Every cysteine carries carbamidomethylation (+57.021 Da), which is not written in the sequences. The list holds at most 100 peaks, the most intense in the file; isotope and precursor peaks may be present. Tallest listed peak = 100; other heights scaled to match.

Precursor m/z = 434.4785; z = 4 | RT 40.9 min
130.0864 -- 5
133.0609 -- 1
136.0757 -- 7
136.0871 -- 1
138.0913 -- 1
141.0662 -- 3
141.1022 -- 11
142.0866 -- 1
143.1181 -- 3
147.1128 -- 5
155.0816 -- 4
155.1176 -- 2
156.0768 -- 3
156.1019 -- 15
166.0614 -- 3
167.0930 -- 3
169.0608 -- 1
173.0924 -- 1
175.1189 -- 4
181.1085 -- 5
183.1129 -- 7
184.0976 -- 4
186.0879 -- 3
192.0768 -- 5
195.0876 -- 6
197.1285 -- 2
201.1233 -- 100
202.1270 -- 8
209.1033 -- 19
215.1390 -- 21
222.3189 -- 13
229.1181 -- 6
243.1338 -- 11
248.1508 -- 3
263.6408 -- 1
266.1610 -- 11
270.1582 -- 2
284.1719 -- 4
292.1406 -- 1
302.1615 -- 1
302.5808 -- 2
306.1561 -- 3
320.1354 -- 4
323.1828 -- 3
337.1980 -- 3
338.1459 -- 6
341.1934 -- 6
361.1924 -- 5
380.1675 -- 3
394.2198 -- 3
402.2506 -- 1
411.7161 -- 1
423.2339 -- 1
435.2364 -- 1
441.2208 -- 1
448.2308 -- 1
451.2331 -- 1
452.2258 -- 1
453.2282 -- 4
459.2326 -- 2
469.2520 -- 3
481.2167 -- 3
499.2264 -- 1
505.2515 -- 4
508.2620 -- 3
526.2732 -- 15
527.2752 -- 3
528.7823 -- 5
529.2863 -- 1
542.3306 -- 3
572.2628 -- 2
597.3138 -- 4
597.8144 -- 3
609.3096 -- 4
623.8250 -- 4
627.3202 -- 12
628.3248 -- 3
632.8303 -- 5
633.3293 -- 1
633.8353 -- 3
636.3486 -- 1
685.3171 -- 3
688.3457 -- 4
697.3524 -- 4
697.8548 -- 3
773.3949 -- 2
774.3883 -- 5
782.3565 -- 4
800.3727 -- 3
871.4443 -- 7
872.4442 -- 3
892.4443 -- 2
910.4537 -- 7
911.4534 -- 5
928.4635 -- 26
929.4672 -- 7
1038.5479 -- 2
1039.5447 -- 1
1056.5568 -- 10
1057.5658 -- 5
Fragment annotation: 147.1128 is y1; 284.1719 is y2; 341.1934 is y3; 469.2520 is y4; 526.2732 is y5; 263.6408 is y5²⁺; 627.3202 is y6; 774.3883 is y7; 871.4443 is y8; 928.4635 is y9; 1056.5568 is y10; 528.7823 is y10²⁺; 597.3138 is y11²⁺; 632.8303 is y12²⁺; 697.3524 is y13²⁺; 229.1181 is b2; 130.0864 is y1-NH3; 266.1610 is y2-H2O; 323.1828 is y3-H2O; 452.2258 is y4-NH3; 609.3096 is y6-H2O; 910.4537 is y9-H2O; 1038.5479 is y10-H2O; 623.8250 is y12-H2O²⁺; 688.3457 is y13-H2O²⁺; 201.1233 is a2; 155.0816 is int. GP; 167.0930 is int. GH-CO; 181.1085 is int. AH-CO; 186.0879 is int. GQ; 195.0876 is int. GH; 209.1033 is int. AH; 215.1390 is int. LE-CO; 243.1338 is int. LE; 320.1354 is int. EAH-H2O; 337.1980 is int. AHK; 338.1459 is int. EAH; 380.1675 is int. GQGH; 394.2198 is int. AHKG; 451.2331 is int. LEAH; 202.1270 is a2 iso1; 527.2752 is y5 iso1; 529.2863 is y10²⁺ iso1; 597.8144 is y11²⁺ iso1; 628.3248 is y6 iso1; 633.3293 is y12²⁺ iso1; 697.8548 is y13²⁺ iso1; 872.4442 is y8 iso1; 911.4534 is y9-H2O iso1; 929.4672 is y9 iso1; 1039.5447 is y10-H2O iso1; 1057.5658 is y10 iso1
Interpretation: DILEAHKGPFTGQGHK
Probability: 99%
PTMs: none
Molecular formula: C77H119N23O23
Theoretical neutral mass: 1733.8849 Da
Mass error: -0.0 ppm
Intensity explained: 72%
Cleavages seen: 14 of 15
Residues whose order the peaks leave open: D1-I2

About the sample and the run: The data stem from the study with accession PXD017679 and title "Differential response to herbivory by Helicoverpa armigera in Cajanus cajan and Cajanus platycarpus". organism=Cajanus cajan. The sample: material: leaf. Protein digestion was performed with trypsin. Data acquired on Q Exactive HF.